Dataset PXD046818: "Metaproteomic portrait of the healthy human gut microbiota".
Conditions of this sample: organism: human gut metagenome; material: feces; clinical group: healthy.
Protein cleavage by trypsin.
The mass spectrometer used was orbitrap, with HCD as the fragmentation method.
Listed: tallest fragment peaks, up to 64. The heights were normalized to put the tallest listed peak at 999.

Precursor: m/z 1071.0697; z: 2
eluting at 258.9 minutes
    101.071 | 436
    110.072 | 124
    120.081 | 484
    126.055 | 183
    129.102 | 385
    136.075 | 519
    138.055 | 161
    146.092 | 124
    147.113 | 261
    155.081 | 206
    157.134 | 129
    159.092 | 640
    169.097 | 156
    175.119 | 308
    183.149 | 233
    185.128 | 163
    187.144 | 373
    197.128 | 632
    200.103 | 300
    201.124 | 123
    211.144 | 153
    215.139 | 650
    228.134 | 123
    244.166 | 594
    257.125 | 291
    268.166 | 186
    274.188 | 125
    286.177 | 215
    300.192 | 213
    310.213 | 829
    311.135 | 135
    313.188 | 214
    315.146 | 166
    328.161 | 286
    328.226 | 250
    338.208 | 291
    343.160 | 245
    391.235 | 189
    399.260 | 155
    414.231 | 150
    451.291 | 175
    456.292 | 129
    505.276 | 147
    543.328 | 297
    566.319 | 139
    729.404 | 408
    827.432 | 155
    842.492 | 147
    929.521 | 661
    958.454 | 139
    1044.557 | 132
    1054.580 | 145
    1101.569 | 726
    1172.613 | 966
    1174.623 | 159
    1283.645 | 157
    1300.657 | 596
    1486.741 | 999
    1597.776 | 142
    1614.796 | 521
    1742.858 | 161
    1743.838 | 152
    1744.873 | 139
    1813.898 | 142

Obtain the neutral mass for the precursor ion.
(m/z − 1.00728) × 2 = 2140.125 Da.

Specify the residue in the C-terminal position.
Leucine or isoleucine [L/I].

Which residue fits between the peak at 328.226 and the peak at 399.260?
Gap of 71.034 observed, consistent with residue mass 71.037 for alanine (A).

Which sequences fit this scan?
ITLAQQWQAGDSIWSRPAI (near certain, 99%)

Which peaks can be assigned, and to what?
101.071 → immonium Q
159.092 → immonium W
169.097 → int. PA
185.128 → y2-H2O+
187.144 → a2+
197.128 → b2-H2O+
200.103 → int. AQ
201.124 → int. SI
215.139 → b2+
257.125 → int. QQ
268.166 → int. TLA-H2O
286.177 → int. TLA
300.192 → y3+
310.213 → b3-H2O+
313.188 → int. LAQ
315.146 → int. QW
328.161 → int. AQQ
328.226 → b3+
399.260 → b4+
456.292 → y4+
543.328 → y5+
729.404 → y6+
842.492 → y7+
929.521 → y8+
1044.557 → y9+
1101.569 → y10+
1172.613 → y11+
1283.645 → y12-NH3+
1300.657 → y12+
1486.741 → y13+
1597.776 → y14-NH3+
1614.796 → y14+
1742.858 → y15+
1813.898 → y16+

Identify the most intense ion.
It is y13+ at m/z 1486.741: the last 13 residues (WQAGDSIWSRPAI), charge 1+.

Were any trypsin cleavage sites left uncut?
Missed cleavages: none.

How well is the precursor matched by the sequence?
Calc. m/z 1071.0605, error +8.5 ppm.

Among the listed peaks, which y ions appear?
y3, y4, y5, y6, y7, y8, y9, y10, y11, y12, y13, y14, y15 and y16.